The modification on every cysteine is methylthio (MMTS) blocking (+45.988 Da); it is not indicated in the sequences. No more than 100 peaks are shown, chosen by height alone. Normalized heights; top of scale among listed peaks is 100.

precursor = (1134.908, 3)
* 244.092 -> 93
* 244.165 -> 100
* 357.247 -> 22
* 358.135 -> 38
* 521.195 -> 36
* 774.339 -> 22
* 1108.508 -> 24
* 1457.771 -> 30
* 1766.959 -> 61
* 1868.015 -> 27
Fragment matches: 244.165 is y2; 357.247 is y3; 1457.771 is y12; 1766.959 is y15; 1868.015 is y16; 244.092 is b2; 358.135 is b3; 521.195 is b4; 774.339 is b7-H2O
Best hit: NENYGTITSANEQITPVIFHNLIMDMVLPK
How sure: 90%
Mods: none
Formula: C151H240N38O47S2
Explained intensity: 95%
Cleavages seen: 8 of 29
Protein match: Vacuolar v-SNARE NYV1 (NYV1, Q12255)
Observed mass: 3401.702 Da
Residues the ladder does not order: N1-E2, G5-I14, P16-I18, F19-V27, P29-K30

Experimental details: Organism of origin: Saccharomyces cerevisiae. The sample: material: whole cell lysate, affinity pulldown eluate; medium: YPD; time: mid-exponential phase. The sample was digested using trypsin. The peptides were measured on Q Exactive.